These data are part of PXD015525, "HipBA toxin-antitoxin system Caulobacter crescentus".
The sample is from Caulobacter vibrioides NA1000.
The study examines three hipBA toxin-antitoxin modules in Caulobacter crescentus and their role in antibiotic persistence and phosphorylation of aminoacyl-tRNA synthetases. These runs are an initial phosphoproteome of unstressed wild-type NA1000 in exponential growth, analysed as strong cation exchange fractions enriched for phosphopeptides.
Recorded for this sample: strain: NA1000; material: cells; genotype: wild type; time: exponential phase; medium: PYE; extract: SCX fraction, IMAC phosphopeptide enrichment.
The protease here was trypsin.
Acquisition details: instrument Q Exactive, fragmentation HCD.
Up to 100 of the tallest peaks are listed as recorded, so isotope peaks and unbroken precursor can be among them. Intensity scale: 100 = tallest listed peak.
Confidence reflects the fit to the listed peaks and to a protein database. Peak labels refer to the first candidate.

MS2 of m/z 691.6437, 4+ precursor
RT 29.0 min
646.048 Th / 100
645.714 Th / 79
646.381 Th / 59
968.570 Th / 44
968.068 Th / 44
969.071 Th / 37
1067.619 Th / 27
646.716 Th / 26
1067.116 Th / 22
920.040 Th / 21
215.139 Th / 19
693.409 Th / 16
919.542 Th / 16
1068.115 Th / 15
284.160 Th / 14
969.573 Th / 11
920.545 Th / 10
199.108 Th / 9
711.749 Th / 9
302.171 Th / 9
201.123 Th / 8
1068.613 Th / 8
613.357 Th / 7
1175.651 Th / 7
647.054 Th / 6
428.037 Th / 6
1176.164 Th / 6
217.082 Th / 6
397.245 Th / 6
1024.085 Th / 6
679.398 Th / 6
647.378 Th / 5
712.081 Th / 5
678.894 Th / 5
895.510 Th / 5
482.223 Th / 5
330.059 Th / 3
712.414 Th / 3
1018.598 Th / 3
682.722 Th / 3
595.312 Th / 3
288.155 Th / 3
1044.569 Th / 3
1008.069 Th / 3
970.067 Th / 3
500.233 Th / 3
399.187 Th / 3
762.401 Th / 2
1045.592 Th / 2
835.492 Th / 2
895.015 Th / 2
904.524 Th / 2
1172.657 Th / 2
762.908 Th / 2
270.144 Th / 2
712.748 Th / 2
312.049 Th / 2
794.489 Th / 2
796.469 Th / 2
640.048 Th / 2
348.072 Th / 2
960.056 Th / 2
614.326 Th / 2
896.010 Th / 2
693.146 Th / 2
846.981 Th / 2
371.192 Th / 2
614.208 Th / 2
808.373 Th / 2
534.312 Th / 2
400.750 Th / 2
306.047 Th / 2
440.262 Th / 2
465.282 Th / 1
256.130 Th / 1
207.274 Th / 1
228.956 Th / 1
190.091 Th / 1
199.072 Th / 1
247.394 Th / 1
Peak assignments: 400.750 -> y7++, 465.282 -> y8++, 1044.569 -> y9, 1172.657 -> y10, 678.894 -> y12++, 835.492 -> y15++, 919.542 -> y17++, 613.357 -> y17+++, 968.068 -> y18++, 645.714 -> y18+++, 1018.598 -> y19++, 679.398 -> y19+++, 1067.116 -> y20++, 711.749 -> y20+++, 215.139 -> b2, 302.171 -> b3, 284.160 -> b3-H2O, 397.245 -> b4-H2O, 199.072 -> internal-SE-H2O, 199.108 -> internal-PT, 201.123 -> internal-IS, 217.082 -> internal-SE, 256.130 -> internal-PAS, 270.144 -> internal-SIS-H2O, 288.155 -> internal-SIS, 646.048 -> y18+++ 13C, 646.381 -> y18+++ 13C2, 646.716 -> y18+++ 13C3, 712.081 -> y20+++ 13C, 712.414 -> y20+++ 13C2, 712.748 -> y20+++ 13C3, 920.040 -> y17++ 13C, 920.545 -> y17++ 13C2, 968.570 -> y18++ 13C, 969.071 -> y18++ 13C2, 969.573 -> y18++ 13C3, 1067.619 -> y20++ 13C, 1068.115 -> y20++ 13C2, 1068.613 -> y20++ 13C3
Potential peptides:
#1 TISISEPTPPASLLAIKDEIRAEALK - 90%
Chemical formula: C123H211N31O40; Precursor error: +1.0 ppm; Cleavages seen: 12 of 25; From protein: Epoxyqueuosine reductase (queG, A0A0H3CD15); Species: Caulobacter vibrioides; Residues the ladder does not order: T1-I2, I4-E6, P10-A11, S12-L14, A15-I16, I20-K26